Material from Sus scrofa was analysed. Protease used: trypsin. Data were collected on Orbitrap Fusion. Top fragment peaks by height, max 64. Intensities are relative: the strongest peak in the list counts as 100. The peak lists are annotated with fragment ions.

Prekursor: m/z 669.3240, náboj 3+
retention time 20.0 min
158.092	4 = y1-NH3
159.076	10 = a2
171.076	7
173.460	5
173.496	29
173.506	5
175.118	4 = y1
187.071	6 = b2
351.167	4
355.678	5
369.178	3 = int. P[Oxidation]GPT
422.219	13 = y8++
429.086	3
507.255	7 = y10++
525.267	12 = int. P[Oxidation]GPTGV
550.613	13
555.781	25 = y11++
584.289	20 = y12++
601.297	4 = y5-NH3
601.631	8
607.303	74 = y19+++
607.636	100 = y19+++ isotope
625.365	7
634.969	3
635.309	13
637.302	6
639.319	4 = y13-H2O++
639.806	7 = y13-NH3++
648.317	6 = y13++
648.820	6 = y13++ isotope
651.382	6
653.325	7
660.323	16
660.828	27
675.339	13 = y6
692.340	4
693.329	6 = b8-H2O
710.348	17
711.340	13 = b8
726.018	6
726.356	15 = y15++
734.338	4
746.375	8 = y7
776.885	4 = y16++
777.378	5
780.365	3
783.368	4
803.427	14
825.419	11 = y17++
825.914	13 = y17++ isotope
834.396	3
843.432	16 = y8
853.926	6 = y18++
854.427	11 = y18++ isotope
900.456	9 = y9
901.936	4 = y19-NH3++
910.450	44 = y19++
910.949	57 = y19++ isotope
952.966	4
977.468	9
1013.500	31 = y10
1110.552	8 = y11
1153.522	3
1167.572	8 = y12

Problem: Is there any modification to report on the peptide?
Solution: Yes. Modification entry: oxidation on P3 and oxidation on P12.

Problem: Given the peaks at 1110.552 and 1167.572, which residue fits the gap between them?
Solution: Delta = 57.020; match: glycine (G) (residue mass 57.021).

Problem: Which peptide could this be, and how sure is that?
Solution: GEP[Oxidation]GPTGVQGPP[Oxidation]GPAGEEGKR (fairly confident, 90%)